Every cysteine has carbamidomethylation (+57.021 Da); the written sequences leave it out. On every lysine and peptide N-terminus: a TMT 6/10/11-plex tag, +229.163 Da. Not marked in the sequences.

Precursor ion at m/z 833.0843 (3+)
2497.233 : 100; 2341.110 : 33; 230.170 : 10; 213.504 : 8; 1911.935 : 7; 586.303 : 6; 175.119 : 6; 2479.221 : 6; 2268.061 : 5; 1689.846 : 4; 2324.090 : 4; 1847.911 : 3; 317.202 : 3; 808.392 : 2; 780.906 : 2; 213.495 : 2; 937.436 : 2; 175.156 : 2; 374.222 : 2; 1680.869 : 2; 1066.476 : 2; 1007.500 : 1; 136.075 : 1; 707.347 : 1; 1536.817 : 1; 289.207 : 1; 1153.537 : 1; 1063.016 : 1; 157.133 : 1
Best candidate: SGPDCAGSLKEETGPSYQR (confident, 99%)
Calculated monoisotopic mass: 2496.2320 Da | Mass error: -0.4 ppm | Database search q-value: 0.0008 | Species: Homo sapiens | Measured neutral mass: 2496.231 Da | Order not shown by the fragments: P3-D4, C5-A6, G7-S8, L9-K10, P15-Q18
Peak assignments:
2497.233 : 100 <precursor>; 2341.110 : 33 <?>; 230.170 : 10 <tag ion>; 213.504 : 8 <?>; 1911.935 : 7 <y_15>; 586.303 : 6 <b_4>; 175.119 : 6 <y_1>; 2479.221 : 6 <?>; 2268.061 : 5 <?>; 1689.846 : 4 <b_12>; 2324.090 : 4 <?>; 1847.911 : 3 <b_14>; 317.202 : 3 <b_1>; 808.392 : 2 <y_7>; 780.906 : 2 <b_11(2+)>; 213.495 : 2 <?>; 937.436 : 2 <y_8>; 175.156 : 2 <?>; 374.222 : 2 <b_2>; 1680.869 : 2 <y_13>; 1066.476 : 2 <y_9>; 1007.500 : 1 <b_16-H2O(2+)>; 136.075 : 1 <imm Y>; 707.347 : 1 <y_6>; 1536.817 : 1 <y_11>; 289.207 : 1 <a_1>; 1153.537 : 1 <?>; 1063.016 : 1 <?>; 157.133 : 1 <?>

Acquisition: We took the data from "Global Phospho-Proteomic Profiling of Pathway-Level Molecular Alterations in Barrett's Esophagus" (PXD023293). The sample was prepared from Homo sapiens. Conditions of this sample: material: esophageal biopsy; multiplexed: Barrett's esophagus, paired adjacent normal and non-Barrett's control biopsies. The digesting enzyme was trypsin. The measurements were made on Q Exactive HF-X. Multiply charged fragments may be listed at their singly charged m/z, since the data were charge-deconvoluted.